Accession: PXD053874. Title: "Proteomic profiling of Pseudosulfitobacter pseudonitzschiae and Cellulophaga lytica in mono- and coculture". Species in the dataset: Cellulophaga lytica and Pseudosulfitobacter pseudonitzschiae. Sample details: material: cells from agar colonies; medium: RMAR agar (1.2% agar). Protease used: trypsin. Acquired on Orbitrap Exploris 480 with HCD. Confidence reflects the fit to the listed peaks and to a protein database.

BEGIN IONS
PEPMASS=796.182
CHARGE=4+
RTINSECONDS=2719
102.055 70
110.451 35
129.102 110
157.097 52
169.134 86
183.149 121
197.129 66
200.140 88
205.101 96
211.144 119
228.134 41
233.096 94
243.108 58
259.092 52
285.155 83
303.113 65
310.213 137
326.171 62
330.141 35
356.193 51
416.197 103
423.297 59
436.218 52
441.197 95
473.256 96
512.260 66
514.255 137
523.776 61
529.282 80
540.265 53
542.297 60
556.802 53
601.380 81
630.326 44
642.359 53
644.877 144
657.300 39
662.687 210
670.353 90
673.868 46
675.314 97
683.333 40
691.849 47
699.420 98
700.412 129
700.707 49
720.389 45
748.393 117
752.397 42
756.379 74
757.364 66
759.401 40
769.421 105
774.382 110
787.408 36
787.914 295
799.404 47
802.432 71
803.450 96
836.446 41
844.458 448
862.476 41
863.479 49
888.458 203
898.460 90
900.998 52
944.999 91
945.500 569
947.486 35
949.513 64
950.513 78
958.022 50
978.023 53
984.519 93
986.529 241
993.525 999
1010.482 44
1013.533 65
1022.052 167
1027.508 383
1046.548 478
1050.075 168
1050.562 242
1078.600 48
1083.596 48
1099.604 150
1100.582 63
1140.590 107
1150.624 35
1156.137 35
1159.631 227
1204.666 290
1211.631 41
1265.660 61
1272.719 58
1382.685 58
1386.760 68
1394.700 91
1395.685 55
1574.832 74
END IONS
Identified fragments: 601.38 = y5, 644.88 = y11++, 802.43 = y14++ +EAD, 888.46 = y16++ +GD, 945.00 = y17++ +I, 993.53 = y18++ +P, 662.69 = y18+++, 1050.08 = y19++ +L, 1099.60 = y20++ +V, 1156.14 = y21++ +I, 1204.67 = y22++ +P, 803.45 = y22+++, 233.10 = b2 +TM, 675.31 = b7, 774.38 = b8 +V, 984.52 = b10 +PI, 1083.60 = b11 +V, 1386.76 = y12-NH3, 657.30 = b7-H2O, 756.38 = b8-H2O, 205.10 = a2, 285.16 = int NAV, 310.21 = int VPI, 330.14 = int GSNA, 423.30 = int PIVL, 102.06 = Imm-E
Possible peptides:
* TMLGSNAVPIVLPIGDEADFRGIVDLAKNR (confidence 0.90)
Molecular formula: C140H233N39O43S | Calculated monoisotopic mass: 3180.6965 Da | Explained intensity: 33% | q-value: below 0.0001 | Species: Cellulophaga lytica | Measured neutral mass: 3180.699 Da | Order taken from the database: T1-M2, L3-A7, G15-D16, E17-D19, F20-D25, L26-R30